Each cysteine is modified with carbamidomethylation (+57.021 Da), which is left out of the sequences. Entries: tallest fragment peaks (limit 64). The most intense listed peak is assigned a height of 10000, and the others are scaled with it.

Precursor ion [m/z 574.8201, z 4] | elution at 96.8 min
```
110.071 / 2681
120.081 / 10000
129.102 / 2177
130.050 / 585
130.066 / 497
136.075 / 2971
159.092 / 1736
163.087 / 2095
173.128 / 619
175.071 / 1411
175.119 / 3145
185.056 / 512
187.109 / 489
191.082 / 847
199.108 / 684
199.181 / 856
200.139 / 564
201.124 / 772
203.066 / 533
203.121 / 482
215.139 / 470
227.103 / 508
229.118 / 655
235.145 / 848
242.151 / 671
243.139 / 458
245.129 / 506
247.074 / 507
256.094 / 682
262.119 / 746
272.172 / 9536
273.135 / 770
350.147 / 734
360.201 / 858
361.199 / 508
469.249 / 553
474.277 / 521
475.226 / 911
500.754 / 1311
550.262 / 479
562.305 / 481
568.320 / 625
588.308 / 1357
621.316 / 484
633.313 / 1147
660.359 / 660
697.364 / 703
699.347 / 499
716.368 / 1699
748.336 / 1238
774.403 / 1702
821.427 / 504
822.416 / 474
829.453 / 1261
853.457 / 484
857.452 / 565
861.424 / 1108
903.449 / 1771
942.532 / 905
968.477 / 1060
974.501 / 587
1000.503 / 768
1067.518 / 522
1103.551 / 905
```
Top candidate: NKILTATVDNANVLLQIDNAR
Posterior probability: 0.90
Runners-up: none
Chemical formula: C98H170N30O33
Calculated monoisotopic mass: 2295.2547 Da
Intensity explained: 14%
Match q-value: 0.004
Organism: Homo sapiens
Peak assignments:
| m/z | ion |
|---|---|
| 175.119 | y1 |
| 360.201 | y3 |
| 475.226 | y4 |
| 588.308 | y5 |
| 716.368 | y6 |
| 829.453 | y7 |
| 942.532 | y8 |
| 699.347 | y6-NH3 |
| 562.305 | b11-H2O²⁺ |

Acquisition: The sample derives from Homo sapiens. Recorded for this sample: material: urine; method: Orbitrap Exploris 480, FAIMS 3 compensation voltages, 180 min gradient. Proteins were cut into peptides with trypsin. Fragmentation | HCD.